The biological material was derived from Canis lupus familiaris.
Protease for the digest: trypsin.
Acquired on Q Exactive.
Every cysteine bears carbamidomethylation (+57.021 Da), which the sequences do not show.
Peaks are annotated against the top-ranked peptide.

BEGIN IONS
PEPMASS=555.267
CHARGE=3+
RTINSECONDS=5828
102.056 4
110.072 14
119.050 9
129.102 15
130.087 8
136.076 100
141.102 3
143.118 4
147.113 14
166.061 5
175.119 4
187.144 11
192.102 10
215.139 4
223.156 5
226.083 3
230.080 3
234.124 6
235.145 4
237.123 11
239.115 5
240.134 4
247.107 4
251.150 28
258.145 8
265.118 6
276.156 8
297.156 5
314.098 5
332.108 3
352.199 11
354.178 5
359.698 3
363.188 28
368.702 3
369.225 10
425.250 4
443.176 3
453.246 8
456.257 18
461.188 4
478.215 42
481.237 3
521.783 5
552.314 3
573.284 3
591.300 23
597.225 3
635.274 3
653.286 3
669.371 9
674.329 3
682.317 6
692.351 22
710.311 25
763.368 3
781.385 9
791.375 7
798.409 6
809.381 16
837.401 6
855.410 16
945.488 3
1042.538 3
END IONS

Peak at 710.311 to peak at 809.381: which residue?
The spacing comes out at 99.070. That corresponds to valine (V), residue mass 99.068.

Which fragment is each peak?
102.056: imm. E | 110.072: imm. H | 129.102: y1-H2O | 130.087: y1-NH3 | 136.076: imm. Y | 147.113: y1 | 187.144: internal TL-CO | 215.139: internal TL | 223.156: a2 | 230.080: internal GDG | 237.123: internal YT-CO | 239.115: internal HT | 247.107: internal YT-H2O | 251.150: b2 | 258.145: y2-H2O | 265.118: internal YT | 276.156: y2 | 314.098: internal N[+0.9840]SE-H2O | 332.108: internal N[+0.9840]SE | 352.199: b3 | 363.188: y3 | 453.246: a4 | 461.188: y4-NH3 | 478.215: y4 | 481.237: b4 | 573.284: y5-H2O | 591.300: y5 | 635.274: b6-H2O | 653.286: b6 | 682.317: a7 | 692.351: y6 | 710.311: b7 | 781.385: a8 | 791.375: b8-H2O | 809.381: b8 | 837.401: y7-H2O | 855.410: y7

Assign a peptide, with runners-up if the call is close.
1. LHTEGDGVYTLN[+0.9840]SEK, probability 99%

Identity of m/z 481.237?
m/z 481.237 is identified as b4, representing the first 4 residues (LHTE), charge 1+.

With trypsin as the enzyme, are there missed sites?
Zero missed sites.

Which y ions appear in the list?
y1, y2, y3, y4, y5, y6 and y7.

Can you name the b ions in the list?
b2, b3, b4, b6, b7 and b8.